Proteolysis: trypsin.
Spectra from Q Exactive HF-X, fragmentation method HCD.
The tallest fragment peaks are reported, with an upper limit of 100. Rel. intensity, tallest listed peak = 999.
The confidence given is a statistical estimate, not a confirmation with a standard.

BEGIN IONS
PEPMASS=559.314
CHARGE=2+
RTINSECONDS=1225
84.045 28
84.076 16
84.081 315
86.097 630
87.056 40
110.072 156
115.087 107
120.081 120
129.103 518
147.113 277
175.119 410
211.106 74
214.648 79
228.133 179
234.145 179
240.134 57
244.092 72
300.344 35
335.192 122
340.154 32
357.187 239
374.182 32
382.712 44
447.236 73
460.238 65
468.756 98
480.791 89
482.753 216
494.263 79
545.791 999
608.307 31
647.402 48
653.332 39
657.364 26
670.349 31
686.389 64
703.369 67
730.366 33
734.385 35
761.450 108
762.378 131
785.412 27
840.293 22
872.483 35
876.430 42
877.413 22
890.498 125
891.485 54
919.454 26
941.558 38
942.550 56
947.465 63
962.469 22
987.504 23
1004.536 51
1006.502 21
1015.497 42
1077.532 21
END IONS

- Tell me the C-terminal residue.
  Lysine, symbol K.

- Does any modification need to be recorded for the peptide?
  No, none to report.

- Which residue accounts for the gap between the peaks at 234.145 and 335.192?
  Measured gap 101.047 versus residue mass 101.048: a match to threonine (T).

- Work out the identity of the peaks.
  y1 = 147.113; y2 = 234.145; y3 = 335.192; y6 = 647.402; y7 = 761.450; y8 = 890.498; y9 = 1004.536; b2 = 228.133; b6 = 670.349; y1-H2O = 129.103; y8-H2O = 872.483; y9-NH3 = 987.504; y9-NH3 2+ = 494.263; b2-NH3 = 211.106; b3-NH3 = 340.154; b6-NH3 = 653.332; immonium E-H2O = 84.045; immonium K-NH3 = 84.081; immonium L/I = 86.097; immonium N = 87.056

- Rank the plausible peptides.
  LNENKALTSK
Est. probability: 99%

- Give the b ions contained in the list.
  b2 and b6.

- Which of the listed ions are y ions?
  y1, y2, y3, y6, y7, y8 and y9.